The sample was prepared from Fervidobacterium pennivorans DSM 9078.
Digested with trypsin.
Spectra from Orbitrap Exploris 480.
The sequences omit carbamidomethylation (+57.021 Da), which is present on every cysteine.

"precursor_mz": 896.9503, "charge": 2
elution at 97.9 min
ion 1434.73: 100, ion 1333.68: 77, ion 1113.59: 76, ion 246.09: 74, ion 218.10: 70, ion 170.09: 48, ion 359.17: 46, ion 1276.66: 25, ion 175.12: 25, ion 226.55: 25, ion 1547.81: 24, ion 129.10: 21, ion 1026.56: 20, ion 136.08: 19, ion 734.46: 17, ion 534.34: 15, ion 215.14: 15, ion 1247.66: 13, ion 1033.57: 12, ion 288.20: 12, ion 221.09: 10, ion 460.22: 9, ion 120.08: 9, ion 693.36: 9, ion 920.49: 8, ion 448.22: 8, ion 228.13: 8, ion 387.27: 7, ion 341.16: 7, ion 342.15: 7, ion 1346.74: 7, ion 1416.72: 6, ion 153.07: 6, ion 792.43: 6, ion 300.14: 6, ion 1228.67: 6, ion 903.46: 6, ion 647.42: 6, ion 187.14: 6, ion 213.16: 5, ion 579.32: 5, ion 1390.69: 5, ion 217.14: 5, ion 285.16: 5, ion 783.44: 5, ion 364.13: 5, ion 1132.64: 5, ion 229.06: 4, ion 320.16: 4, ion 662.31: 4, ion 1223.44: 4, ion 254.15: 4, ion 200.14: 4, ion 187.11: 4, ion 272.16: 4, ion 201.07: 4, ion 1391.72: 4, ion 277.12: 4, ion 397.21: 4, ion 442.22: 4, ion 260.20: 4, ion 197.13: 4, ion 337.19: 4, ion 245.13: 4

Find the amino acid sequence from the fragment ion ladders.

The precursor appears at m/z 896.9503 with charge 2+; its neutral mass is 1791.886 Da.

Reading the y ions from the C-terminus, with water plus a proton (19.018) as the start:
y1 175.12: +156.10 = R
y2 288.20: +113.08 = L/I
y3 387.27: +99.07 = V
y4 534.34: +147.07 = F
y5 647.42: +113.08 = L/I
y6 734.46: +87.04 = S
y8 1026.56: +292.10 = tentatively E + Y, order unknown
y9 1113.59: +87.03 = S
y10 1276.66: +163.07 = Y
y11 1333.68: +57.02 = G
y12 1434.73: +101.05 = T
y13 1547.81: +113.08 = L/I
The whole peptide (MH+) lies 245.08 above the last y ion, matching tentatively M + N, order unknown

b ions: N-terminus first, starting mass one proton (1.007):
b2 246.09: +245.08 = tentatively M + N, order unknown
b3 359.17: +113.08 = L/I
b4 460.22: +101.05 = T

Sequence with mass gaps: {245.08}LTGYS{292.10}SLFVLR. Read L as L or I.

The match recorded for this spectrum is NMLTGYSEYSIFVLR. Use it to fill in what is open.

245.08: NM, 245.083 by calculation
292.10: EY, 292.106 by calculation
Calculated mass 1791.887 Da; observed 1791.886 Da.

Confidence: 99%
Labelled peaks:
175.12  y1
288.20  y2
387.27  y3
534.34  y4
647.42  y5
734.46  y6
1026.56  y8
1113.59  y9
1276.66  y10
1333.68  y11
1434.73  y12
1547.81  y13
246.09  b2
359.17  b3
460.22  b4
1416.72  y12-H2O
229.06  b2-NH3
341.16  b3-H2O
342.15  b3-NH3
218.10  a2
187.14  internal LT-CO
197.13  internal LT-H2O
213.16  internal VL
215.14  internal LT
217.14  internal ML-CO
221.09  internal GY
245.13  internal ML
254.15  internal LTG-H2O
272.16  internal LTG
120.08  imm. F
136.08  imm. Y